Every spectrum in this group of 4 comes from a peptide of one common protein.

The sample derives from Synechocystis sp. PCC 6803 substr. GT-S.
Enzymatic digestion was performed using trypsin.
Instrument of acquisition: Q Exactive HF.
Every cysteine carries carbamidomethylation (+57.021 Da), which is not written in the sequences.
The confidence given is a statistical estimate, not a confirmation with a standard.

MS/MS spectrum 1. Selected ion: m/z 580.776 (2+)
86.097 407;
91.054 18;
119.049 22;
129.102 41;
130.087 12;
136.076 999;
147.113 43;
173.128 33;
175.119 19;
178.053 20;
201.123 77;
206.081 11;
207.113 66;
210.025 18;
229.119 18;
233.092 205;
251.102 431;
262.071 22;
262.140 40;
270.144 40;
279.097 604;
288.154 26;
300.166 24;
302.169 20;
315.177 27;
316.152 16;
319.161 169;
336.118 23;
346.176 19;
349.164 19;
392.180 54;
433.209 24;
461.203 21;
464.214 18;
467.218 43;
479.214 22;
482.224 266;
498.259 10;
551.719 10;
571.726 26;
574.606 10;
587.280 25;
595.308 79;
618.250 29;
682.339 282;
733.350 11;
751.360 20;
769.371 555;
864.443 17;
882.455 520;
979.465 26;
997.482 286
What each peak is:
| m/z | ion |
|---|---|
| 147.113 | y1 |
| 262.140 | y2 |
| 319.161 | y3 |
| 482.224 | y4 |
| 595.308 | y5 |
| 682.339 | y6 |
| 769.371 | y7 |
| 882.455 | y8 |
| 997.482 | y9 |
| 279.097 | b2 |
| 392.180 | b3 |
| 479.214 | b4 |
| 129.102 | y1-H2O |
| 130.087 | y1-NH3 |
| 464.214 | y4-H2O |
| 751.360 | y7-H2O |
| 864.443 | y8-H2O |
| 979.465 | y9-H2O |
| 461.203 | b4-H2O |
| 251.102 | a2 |
| 173.128 | LS-CO internal |
| 201.123 | LS internal |
| 229.119 | DL internal |
| 270.144 | LSS-H2O internal |
| 288.154 | LSS internal |
| 316.152 | DLS internal |
| 336.118 | YGD internal |
| 86.097 | imm. L/I |
| 136.076 | imm. Y |
Candidate sequences:
- YDLSSIYGDK - firm, 99%

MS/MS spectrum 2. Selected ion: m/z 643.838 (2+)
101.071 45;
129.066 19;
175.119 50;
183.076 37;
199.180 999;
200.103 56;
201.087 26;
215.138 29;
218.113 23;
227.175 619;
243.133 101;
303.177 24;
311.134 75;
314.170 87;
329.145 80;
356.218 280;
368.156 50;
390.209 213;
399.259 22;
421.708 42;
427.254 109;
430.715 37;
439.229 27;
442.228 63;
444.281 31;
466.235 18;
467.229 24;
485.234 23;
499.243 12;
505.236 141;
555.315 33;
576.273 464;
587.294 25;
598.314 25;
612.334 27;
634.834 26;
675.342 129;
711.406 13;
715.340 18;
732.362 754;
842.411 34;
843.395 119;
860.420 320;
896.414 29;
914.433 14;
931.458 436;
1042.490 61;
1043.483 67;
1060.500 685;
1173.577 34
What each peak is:
| m/z | ion |
|---|---|
| 175.119 | y1 |
| 303.177 | y2 |
| 390.209 | y3 |
| 505.236 | y4 |
| 576.273 | y5 |
| 675.342 | y6 |
| 732.362 | y7 |
| 860.420 | y8 |
| 430.715 | y8(2+) |
| 931.458 | y9 |
| 466.235 | y9(2+) |
| 1060.500 | y10 |
| 1173.577 | y11 |
| 587.294 | y11(2+) |
| 227.175 | b2 |
| 356.218 | b3 |
| 427.254 | b4 |
| 555.315 | b5 |
| 612.334 | b6 |
| 711.406 | b7 |
| 715.340 | y7-NH3 |
| 842.411 | y8-H2O |
| 843.395 | y8-NH3 |
| 421.708 | y8-H2O(2+) |
| 914.433 | y9-NH3 |
| 1042.490 | y10-H2O |
| 1043.483 | y10-NH3 |
| 199.180 | a2 |
| 399.259 | a4 |
| 634.834 | precursor-H2O(2+) |
| 183.076 | EA-H2O internal |
| 200.103 | AQ internal |
| 201.087 | EA internal |
| 215.138 | IE-CO internal |
| 243.133 | IE internal |
| 311.134 | EAQ-H2O internal |
| 314.170 | IEA internal |
| 329.145 | EAQ internal |
| 442.228 | IEAQ internal |
| 101.071 | imm. Q |
Candidate sequences:
- IIEAQGVADSQR - firm, 99%

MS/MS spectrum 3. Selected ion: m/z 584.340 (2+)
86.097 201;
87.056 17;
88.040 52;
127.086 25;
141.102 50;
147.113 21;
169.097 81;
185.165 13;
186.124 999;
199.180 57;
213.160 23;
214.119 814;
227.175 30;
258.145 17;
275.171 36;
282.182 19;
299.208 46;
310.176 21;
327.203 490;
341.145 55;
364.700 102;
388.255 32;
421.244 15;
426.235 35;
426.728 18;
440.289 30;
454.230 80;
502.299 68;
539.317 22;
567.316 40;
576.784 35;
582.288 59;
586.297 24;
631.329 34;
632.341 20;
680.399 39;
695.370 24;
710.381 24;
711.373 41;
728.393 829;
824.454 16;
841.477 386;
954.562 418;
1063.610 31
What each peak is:
| m/z | ion |
|---|---|
| 147.113 | y1 |
| 275.171 | y2 |
| 388.255 | y3 |
| 502.299 | y4 |
| 728.393 | y6 |
| 364.700 | y6(2+) |
| 841.477 | y7 |
| 421.244 | y7(2+) |
| 954.562 | y8 |
| 214.119 | b2 |
| 327.203 | b3 |
| 440.289 | b4 |
| 258.145 | y2-NH3 |
| 710.381 | y6-H2O |
| 711.373 | y6-NH3 |
| 824.454 | y7-NH3 |
| 310.176 | b3-NH3 |
| 87.056 | a1 |
| 186.124 | a2 |
| 299.208 | a3 |
| 185.165 | VI-CO internal |
| 199.180 | IL-CO internal |
| 213.160 | VI internal |
| 227.175 | IL internal |
| 341.145 | PEN internal |
| 454.230 | LPEN internal |
| 582.288 | PENIQ internal |
| 86.097 | imm. L/I |
Candidate sequences:
- NVILPENIQK - firm, 99%

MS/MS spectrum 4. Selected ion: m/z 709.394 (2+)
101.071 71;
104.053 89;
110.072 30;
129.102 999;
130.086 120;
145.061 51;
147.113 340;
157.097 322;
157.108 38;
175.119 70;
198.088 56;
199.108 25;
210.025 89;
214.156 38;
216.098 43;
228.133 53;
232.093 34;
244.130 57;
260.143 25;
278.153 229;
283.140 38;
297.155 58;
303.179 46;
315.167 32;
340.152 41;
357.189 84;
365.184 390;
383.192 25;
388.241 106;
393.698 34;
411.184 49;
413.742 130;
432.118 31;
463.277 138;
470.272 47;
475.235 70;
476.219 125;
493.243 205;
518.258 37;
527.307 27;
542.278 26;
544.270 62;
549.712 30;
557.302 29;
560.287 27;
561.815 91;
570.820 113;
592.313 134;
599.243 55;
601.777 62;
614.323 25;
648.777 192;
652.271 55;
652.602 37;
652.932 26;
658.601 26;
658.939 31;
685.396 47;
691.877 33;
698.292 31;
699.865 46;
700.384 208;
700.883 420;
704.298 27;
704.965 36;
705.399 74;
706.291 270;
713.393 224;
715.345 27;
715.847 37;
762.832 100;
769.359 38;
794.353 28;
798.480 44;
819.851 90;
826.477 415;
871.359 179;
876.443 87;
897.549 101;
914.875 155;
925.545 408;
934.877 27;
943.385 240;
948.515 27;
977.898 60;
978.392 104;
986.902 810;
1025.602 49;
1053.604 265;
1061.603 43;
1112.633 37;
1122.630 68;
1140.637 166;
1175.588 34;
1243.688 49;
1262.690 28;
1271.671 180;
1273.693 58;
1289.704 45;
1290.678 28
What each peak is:
| m/z | ion |
|---|---|
| 147.113 | y1 |
| 278.153 | y2 |
| 365.184 | y3 |
| 493.243 | y4 |
| 592.313 | y5 |
| 705.399 | y6 |
| 948.515 | y9 |
| 1061.603 | y10 |
| 357.189 | b3 |
| 470.272 | b4 |
| 557.302 | b5 |
| 614.323 | b6 |
| 713.393 | b7 |
| 826.477 | b8 |
| 413.742 | b8(2+) |
| 925.545 | b9 |
| 463.277 | b9(2+) |
| 1053.604 | b10 |
| 527.307 | b10(2+) |
| 1140.637 | b11 |
| 570.820 | b11(2+) |
| 1271.671 | b12 |
| 129.102 | y1-H2O |
| 130.086 | y1-NH3 |
| 260.143 | y2-H2O |
| 475.235 | y4-H2O |
| 476.219 | y4-NH3 |
| 1122.630 | b11-H2O |
| 561.815 | b11-H2O(2+) |
| 685.396 | a7 |
| 798.480 | a8 |
| 897.549 | a9 |
| 1025.602 | a10 |
| 1243.688 | a12 |
| 700.384 | precursor-H2O(2+) |
| 700.883 | precursor-NH3(2+) |
| 145.061 | SG internal |
| 157.097 | GV internal |
| 198.088 | QS-H2O internal |
| 216.098 | QS internal |
| 228.133 | VQ internal |
| 244.130 | SGV internal |
| 297.155 | VQS-H2O internal |
| 315.167 | VQS internal |
| 101.071 | imm. Q |
| 104.053 | imm. M |
Candidate sequences:
- RAEISGVLVQSMK - firm, 99%

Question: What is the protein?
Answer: Slr1768 protein (slr1768, P73049).

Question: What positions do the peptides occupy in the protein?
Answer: YDLSSIYGDK (162-171), RAEISGVLVQSMK (172-184), NVILPENIQK (201-210), IIEAQGVADSQR (240-251).

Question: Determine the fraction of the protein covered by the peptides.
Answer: Sequence coverage: 45/298 residues, 15%.